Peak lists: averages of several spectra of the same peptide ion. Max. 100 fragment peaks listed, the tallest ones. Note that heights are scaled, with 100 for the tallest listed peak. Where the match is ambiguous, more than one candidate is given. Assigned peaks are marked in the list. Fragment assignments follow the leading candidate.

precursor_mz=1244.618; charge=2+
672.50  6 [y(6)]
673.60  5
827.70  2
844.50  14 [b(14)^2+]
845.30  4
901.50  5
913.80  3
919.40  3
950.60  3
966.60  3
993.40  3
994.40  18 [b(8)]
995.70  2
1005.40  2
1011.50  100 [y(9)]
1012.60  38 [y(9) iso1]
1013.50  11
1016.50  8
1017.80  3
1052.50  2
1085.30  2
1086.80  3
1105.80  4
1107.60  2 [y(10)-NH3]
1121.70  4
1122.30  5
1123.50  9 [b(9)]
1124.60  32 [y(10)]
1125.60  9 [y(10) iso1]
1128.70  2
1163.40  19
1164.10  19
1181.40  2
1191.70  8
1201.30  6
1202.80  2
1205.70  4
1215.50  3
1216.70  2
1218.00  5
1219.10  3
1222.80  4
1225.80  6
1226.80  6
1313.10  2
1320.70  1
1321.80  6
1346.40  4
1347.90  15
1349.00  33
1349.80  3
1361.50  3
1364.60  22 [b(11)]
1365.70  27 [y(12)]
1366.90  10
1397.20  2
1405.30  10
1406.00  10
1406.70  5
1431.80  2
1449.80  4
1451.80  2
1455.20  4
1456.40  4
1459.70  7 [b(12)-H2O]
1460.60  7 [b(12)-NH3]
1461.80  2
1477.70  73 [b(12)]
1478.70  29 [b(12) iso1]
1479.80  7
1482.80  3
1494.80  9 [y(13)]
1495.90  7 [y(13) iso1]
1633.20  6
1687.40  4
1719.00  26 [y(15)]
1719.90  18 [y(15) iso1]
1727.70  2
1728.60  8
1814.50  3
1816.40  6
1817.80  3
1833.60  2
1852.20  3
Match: VFFTC[Carbamidomethyl]DSHEQLLPLEQAINAR
Estimated confidence: confident, 99%
Elemental formula: C110H170N30O34S | Calculated monoisotopic mass: 2487.2216 Da | Explained intensity: 57% | Backbone bonds with an ion: 7 of 20 | Protein: Pyridoxal phosphate phosphatase YigL (yigL, P27848) | Residues: 147-167 | Species: Escherichia coli | Stretches of unproven order: V1-D6, S7-H8, Q10-L11, P13-L14, Q16-R21

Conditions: This sample is of Escherichia coli origin. Ions fragmented via CID. Low-resolution MS/MS; allow 0.5 m/z on fragment masses.